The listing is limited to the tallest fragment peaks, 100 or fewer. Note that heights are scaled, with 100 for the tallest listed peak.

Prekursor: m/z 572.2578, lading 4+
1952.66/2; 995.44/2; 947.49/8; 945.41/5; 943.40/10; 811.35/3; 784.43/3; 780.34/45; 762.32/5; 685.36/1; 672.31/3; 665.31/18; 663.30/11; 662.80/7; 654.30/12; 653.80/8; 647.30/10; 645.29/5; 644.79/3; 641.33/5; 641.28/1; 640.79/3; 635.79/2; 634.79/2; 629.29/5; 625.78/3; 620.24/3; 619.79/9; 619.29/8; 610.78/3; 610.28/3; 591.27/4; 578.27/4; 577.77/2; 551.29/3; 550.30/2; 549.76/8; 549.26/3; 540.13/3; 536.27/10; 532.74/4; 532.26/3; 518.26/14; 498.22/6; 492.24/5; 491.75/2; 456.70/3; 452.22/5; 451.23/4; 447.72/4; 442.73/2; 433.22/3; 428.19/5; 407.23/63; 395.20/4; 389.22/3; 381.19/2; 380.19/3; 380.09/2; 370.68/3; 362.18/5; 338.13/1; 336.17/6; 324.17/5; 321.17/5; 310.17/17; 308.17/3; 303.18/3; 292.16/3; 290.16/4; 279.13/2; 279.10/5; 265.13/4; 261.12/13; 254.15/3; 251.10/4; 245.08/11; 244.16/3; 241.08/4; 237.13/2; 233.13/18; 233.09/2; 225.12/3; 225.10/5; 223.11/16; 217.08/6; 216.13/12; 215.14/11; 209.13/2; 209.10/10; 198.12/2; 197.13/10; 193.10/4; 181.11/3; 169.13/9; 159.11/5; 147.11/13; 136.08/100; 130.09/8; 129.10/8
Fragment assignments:
* 147.11 = y1 +K
* 310.17 = y2 +Y
* 407.23 = y3 +P
* 536.27 = y4 +E
* 665.31 = y5 +E
* 780.34 = y6 +D
* 943.40 = y7 +Y
* 381.19 = b3 +SVH[Carbamidomethyl]
* 452.22 = b4 +A
* 551.29 = b5 +V
* 492.24 = b9++
* 549.76 = b10++ +D
* 578.27 = b11++ +G
* 672.31 = b13++ +TS
* 811.35 = b15++ +YD
* 129.10 = y1-H2O
* 130.09 = y1-NH3
* 292.16 = y2-H2O
* 389.22 = y3-H2O
* 518.26 = y4-H2O
* 647.30 = y5-H2O
* 762.32 = y6-H2O
* 447.72 = b8-H2O++
* 619.79 = b12-H2O++
* 663.30 = b13-H2O++
* 159.11 = a2
* 181.11 = HA-CO internal
* 209.10 = HA internal
* 217.08 = DE-CO internal
* 223.11 = SY-CO internal
* 225.10 = HS internal
* 233.09 = SY-H2O internal
* 233.13 = PY-CO internal
* 237.13 = VH internal
* 245.08 = DE internal
* 251.10 = SY internal
* 261.12 = PY internal
* 279.10 = YD internal
* 308.17 = AVH internal
* 324.17 = VHS internal
* 395.20 = AVHS internal
* 136.08 = Imm-Y
Best candidate: SVH[Carbamidomethyl]AVHSHADGTSYDEEPYK
Conf.: 35%
Other contenders: [Carbamidomethyl]-SVHAVHSHADGTSYDEEPYK - 30%
Neutral mass: 2285.002 Da

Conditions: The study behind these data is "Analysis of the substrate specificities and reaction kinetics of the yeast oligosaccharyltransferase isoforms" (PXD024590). Species sampled: Saccharomyces cerevisiae. Conditions of this sample: strain: BY4742 derivative; material: purified oligosaccharyltransferase complex; genotype: OST3 complex only (ost6 deletion, OST3 overexpression, OST4-1D4 tag); extract: tryptic peptides, EndoH deglycosylated. Digestion of the proteins employed trypsin. Peptides were fragmented with HCD and the spectra were recorded on Q Exactive.